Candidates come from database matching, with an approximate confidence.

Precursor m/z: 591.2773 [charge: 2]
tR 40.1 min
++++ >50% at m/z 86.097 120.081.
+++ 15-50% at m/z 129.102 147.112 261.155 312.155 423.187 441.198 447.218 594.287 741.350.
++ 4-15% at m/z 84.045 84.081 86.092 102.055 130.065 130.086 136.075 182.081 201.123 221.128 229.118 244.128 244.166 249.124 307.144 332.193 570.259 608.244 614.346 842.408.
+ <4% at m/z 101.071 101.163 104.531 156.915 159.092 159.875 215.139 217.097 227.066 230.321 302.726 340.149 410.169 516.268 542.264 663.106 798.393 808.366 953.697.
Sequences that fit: {"(-17.03)-QDITFFDANK": "99%"}
Mods: cyclisation to pyroglutamate on the N-terminus
Molecular formula: C54H76N12O18
Calculated monoisotopic mass: 1180.5401 Da
Mass error: -0.0 ppm
Intensity explained: 84%
Backbone bonds with an ion: 8 of 9
Protein match: Mitochondrial potassium channel ATP-binding subunit (ABCB8, Q9NUT2)
Residues: 238-247
Taxon: Homo sapiens
Residues whose order the peaks leave open: Q1-D2
Annotation:
ion	m/z
y1	147.112
y2	261.155
y3	332.193
y4	447.218
y5	594.287
y6	741.350
y7	842.408
b2	227.066
b3	340.149
b4	441.198
y1-H2O	129.102
y1-NH3	130.086
y2-NH3	244.128
b4-H2O	423.187
b5-H2O	570.259
a1	84.045
a3	312.155
internal-DI-CO	201.123
internal-IT	215.139
internal-TF-CO	221.128
internal-DI	229.118
internal-TF	249.124
internal-FFD	410.169
imm. K-NH3	84.081
imm. L/I	86.097
imm. Q	101.071
imm. F	120.081

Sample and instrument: Source species: Homo sapiens. Fragmentation = HCD.